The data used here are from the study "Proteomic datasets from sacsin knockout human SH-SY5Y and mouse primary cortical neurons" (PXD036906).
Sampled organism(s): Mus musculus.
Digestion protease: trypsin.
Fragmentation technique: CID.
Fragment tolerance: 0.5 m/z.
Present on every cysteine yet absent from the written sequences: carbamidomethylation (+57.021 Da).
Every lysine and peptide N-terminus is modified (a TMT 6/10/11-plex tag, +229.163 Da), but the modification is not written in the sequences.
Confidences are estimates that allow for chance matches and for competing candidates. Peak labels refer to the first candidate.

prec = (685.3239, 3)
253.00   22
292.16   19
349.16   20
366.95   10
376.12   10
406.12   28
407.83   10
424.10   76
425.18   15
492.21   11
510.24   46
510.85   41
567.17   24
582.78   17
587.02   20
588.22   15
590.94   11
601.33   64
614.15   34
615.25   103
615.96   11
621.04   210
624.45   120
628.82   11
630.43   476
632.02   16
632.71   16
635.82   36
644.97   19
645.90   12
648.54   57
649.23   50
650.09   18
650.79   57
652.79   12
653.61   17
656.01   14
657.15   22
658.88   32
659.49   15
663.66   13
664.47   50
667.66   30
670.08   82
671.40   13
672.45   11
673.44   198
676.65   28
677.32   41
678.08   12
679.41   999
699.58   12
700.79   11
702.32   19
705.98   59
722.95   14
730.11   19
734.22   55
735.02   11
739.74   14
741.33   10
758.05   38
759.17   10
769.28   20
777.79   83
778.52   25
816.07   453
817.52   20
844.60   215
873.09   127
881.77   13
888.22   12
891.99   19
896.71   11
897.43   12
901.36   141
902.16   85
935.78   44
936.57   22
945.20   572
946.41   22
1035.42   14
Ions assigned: 253.00 y2 +SF, 424.10 y5 +GGG, 510.24 b7^2, 677.32 b11^2, 705.98 b12^2 +G, 816.07 b14^2 +GY, 844.60 b15^2 +G, 873.09 b16^2 +G, 901.36 b17^2 +G, 945.20 b18^2 +S, 349.16 y4-H2O, 406.12 y5-H2O, 679.41 p-H2O^3, 425.18 y5 isotope
Top hit: SNSGPYR[+28.0313]GGYGGGYGGGSF [85%]
Elemental formula: C88[13C]4H129N24[15N]O29 | Monoisotopic mass: 2052.9493 Da | Intensity explained: 51% | Source protein: Heterogeneous nuclear ribonucleoprotein A0 (Hnrnpa0, Q9CX86) | Residues: 287-305 | Observed mass: 2052.950 Da | Stretches of unproven order: S1-R7, G8-G11, G13-Y14